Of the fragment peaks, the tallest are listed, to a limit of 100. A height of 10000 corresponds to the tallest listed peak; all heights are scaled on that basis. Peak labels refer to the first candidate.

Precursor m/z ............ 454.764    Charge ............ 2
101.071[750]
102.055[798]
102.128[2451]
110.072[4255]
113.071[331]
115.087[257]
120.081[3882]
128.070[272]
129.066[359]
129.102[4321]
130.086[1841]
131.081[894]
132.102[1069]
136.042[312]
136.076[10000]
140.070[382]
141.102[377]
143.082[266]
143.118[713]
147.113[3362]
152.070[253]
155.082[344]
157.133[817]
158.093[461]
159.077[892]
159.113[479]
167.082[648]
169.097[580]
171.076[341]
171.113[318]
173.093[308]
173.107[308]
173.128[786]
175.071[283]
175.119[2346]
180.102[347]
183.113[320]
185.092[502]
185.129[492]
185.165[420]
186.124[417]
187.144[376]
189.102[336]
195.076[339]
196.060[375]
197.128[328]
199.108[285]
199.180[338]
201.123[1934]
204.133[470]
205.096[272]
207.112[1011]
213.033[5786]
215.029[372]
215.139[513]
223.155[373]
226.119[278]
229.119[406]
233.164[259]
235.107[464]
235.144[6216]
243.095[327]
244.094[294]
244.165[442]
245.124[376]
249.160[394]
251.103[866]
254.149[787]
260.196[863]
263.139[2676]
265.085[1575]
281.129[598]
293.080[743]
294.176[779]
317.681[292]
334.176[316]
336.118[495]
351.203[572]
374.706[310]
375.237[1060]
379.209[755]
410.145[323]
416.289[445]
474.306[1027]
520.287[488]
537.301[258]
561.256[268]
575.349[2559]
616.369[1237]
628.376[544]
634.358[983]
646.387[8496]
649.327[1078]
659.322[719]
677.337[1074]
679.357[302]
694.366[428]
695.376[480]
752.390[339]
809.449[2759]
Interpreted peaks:
175.119  y1 +R
375.237  y3 +IS
474.306  y4 +V
575.349  y5 +T
646.387  y6 +A
809.449  y7 +Y
263.139  b2 +VY
334.176  b3 +A
158.093  y1-NH3
628.376  y6-H2O
245.124  b2-H2O
235.144  a2
136.076  immonium Y
Proposed sequence: VYATVISR (99%)
Mods: none; Molecular formula: C41H69N11O12; Monoisotopic mass: 907.5127 Da; Share of listed intensity explained: 36%; Backbone bonds with an ion: 6 of 7; Measured neutral mass: 907.513 Da

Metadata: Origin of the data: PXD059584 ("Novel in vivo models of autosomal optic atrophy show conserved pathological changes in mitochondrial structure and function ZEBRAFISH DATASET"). Biological source: Danio rerio. The sample: material: larval heads. Proteins were subjected to digestion with trypsin. Data acquired on Q Exactive. Charge deconvolution was applied to those fragments whose charge was readable.